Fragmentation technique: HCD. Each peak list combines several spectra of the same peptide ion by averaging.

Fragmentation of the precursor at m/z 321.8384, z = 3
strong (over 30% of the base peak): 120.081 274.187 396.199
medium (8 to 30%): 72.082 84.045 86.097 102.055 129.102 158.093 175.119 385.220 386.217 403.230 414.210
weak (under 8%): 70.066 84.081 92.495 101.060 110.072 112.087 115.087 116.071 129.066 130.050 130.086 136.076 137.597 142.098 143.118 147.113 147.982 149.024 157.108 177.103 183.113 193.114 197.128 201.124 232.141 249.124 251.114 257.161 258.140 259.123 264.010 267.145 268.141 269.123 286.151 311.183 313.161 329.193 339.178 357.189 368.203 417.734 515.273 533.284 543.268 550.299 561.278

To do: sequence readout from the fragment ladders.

Precursor m/z 321.8384 at 3+ works out to 962.493 Da neutral mass.

y ladder as read from the C-terminus, with water plus a proton (19.018) as the base:
y1 175.119: +156.101 = R
y2 274.187: +99.068 = V
y3 403.230: +129.043 = E
y4 550.299: +147.069 = F
What remains between the final y ion and the whole peptide (MH+)? 413.20 = a gap, left open

b series read N-terminus first; origin at a proton (1.007):
b2 286.151: +285.144 = a gap (could be E + R, or V + W, in either order)
b3 357.189: +71.038 = A
b4 414.210: +57.021 = G
b5 561.278: +147.068 = F
Between the last b ion and the whole peptide (MH+ - H2O): 384.21 = a gap, left open

Together the steps give [285.144]AGFEVR, with each open stretch written as its mass.

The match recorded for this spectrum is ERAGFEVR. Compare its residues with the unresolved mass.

- ER: calculated 285.144, observed 285.144
Whole peptide: calculated 962.493 Da, measured 962.493.

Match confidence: 0.99
Annotated peaks: y1 175.119; y2 274.187; y2^2 137.597; y3 403.230; y4 550.299; y7^2 417.734; b2 286.151; b3 357.189; b4 414.210; b5 561.278; y1-H2O 157.108; y1-NH3 158.093; y2-NH3 257.161; y3-H2O 385.220; y3-H2O^2 193.114; b2-H2O 268.141; b2-NH3 269.123; b3-H2O 339.178; b4-H2O 396.199; b5-H2O 543.268; a1 102.055; a3 329.193; a4 386.217; a5 533.284; AG internal 129.066; imm. V 72.082; imm. E-H2O 84.045; imm. R-NH3 112.087; imm. F 120.081